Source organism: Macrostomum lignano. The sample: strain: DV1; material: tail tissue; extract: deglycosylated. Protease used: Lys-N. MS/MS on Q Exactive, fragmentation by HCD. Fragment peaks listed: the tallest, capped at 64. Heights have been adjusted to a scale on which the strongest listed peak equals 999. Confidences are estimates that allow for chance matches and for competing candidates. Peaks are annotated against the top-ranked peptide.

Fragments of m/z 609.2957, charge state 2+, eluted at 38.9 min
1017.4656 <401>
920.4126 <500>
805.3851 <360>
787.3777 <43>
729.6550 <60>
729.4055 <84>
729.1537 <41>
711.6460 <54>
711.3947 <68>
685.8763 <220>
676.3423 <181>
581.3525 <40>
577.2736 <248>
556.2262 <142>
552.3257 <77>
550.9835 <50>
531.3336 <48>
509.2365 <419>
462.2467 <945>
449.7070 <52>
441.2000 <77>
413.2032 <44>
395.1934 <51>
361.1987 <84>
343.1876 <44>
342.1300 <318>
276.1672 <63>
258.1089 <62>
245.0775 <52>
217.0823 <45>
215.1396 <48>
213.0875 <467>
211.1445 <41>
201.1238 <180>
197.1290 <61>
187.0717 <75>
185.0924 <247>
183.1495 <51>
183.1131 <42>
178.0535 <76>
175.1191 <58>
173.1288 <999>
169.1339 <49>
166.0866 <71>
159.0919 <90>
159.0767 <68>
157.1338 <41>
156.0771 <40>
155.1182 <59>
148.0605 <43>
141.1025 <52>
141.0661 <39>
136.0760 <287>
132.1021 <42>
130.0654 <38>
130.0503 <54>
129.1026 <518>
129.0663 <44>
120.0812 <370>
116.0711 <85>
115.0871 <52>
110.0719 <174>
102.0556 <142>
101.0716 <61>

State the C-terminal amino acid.
Threonine, T.

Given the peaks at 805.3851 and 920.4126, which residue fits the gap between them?
Between the peaks lies a gap of 115.0275, matching aspartate (D), for which the residue mass is 115.0269.

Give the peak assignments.
y2 = 276.1672, y3 = 462.2467, y4 = 577.2736, y5 = 676.3423, y6 = 805.3851, y7 = 920.4126, y8 = 1017.4656, y8++ = 509.2365, b2 = 201.1238, b4 = 413.2032, y1-H2O = 102.0556, y6-H2O = 787.3777, b2-H2O = 183.1131, b4-H2O = 395.1934, a2 = 173.1288, int(LP-CO) = 183.1495, int(PD-CO) = 185.0924, int(LP) = 211.1445, int(PD) = 213.0875, int(DE-CO) = 217.0823, int(DE) = 245.0775, int(PDE) = 342.1300, int(WR) = 343.1876, int(PDEV) = 441.2000, int(PDEVD) = 556.2262, W immonium = 159.0919

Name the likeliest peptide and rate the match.
SLPDEVDWRT (0.99)

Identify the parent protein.
Cathepsin L1-like (A0A1I8GVB7), residues 114 to 123; it is shared, with other genes numbering 2.

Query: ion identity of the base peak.
Peak at m/z 173.1288, assigned a2: the first 2 residues (SL), charge 1+, minus CO.

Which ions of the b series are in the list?
b2 and b4.

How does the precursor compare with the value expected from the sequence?
Taking 609.2935 as the calculated m/z, the error equals +3.6 ppm.